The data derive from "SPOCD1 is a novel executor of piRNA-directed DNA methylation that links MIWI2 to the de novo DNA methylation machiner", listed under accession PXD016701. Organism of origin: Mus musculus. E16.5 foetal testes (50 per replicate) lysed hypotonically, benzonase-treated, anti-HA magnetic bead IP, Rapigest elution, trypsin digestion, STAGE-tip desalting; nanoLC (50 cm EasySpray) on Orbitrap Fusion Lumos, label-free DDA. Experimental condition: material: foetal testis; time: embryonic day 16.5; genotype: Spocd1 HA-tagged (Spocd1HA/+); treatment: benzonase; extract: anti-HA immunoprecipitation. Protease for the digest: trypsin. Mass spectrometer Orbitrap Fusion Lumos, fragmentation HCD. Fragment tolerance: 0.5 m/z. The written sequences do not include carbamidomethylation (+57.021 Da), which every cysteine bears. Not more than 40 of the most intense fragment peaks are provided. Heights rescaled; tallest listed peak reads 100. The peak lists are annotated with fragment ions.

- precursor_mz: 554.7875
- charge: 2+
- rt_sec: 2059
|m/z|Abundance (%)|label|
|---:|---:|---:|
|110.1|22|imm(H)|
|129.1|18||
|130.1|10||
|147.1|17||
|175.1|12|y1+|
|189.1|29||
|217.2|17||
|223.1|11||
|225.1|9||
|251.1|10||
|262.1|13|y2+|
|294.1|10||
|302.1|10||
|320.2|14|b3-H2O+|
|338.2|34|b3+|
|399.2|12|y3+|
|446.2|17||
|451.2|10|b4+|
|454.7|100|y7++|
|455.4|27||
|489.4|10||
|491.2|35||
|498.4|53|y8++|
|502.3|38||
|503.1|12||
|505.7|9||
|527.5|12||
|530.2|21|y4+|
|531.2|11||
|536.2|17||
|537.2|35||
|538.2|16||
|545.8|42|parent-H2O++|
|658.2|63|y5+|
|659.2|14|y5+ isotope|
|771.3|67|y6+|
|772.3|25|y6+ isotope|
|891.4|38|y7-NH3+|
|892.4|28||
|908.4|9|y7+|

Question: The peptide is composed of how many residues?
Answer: 9 residues in total.

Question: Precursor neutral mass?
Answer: Evaluating 2 × (m/z − 1.00728) gives 1107.560 Da.

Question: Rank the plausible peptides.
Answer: LSHLQMHSR (0.99)

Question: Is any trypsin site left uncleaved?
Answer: No site was missed.

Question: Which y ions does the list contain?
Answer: y1, y2, y3, y4, y5, y6, y7 and y8.